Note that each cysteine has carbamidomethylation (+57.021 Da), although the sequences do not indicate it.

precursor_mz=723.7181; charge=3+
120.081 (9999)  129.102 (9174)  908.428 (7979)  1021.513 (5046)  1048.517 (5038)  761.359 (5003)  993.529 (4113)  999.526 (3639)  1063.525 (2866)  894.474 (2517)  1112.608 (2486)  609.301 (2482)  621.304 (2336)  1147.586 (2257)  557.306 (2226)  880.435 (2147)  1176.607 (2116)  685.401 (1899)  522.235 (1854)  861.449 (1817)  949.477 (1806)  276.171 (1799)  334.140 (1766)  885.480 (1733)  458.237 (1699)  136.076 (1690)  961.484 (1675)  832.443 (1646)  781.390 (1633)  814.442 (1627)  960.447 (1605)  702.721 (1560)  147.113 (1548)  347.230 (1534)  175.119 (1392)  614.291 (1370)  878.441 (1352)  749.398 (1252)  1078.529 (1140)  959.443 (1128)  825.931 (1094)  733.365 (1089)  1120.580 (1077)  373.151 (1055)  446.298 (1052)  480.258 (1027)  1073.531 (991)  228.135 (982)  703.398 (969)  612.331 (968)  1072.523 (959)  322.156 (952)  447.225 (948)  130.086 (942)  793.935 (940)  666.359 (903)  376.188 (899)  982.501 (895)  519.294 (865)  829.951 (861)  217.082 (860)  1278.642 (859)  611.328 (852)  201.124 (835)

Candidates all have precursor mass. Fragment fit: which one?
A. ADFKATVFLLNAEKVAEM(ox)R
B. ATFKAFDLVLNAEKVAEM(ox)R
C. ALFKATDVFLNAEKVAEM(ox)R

B. In terms of matched b and y ions, the counts are 13 for A, 15 for B and 10 for C.

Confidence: confident
Ions assigned: 120.081 is immonium F, 999.526 is y9-64, 1063.525 is y9, 894.474 is b8, 1112.608 is y10-64, 621.304 is y5, 557.306 is y5-64, 1176.607 is y10, 685.401 is y6-64, 522.235 is y4, 861.449 is y15^2, 949.477 is y8, 334.140 is AFD internal, 885.480 is y8-64, 458.237 is y4-64, 781.390 is b7, 814.442 is y7-64, 175.119 is y1, 878.441 is y7, 749.398 is y6, 825.931 is y14^2, 322.156 is y2, 447.225 is AFDL internal, 793.935 is y14-64^2, 666.359 is b6, 376.188 is FDL internal, 519.294 is b5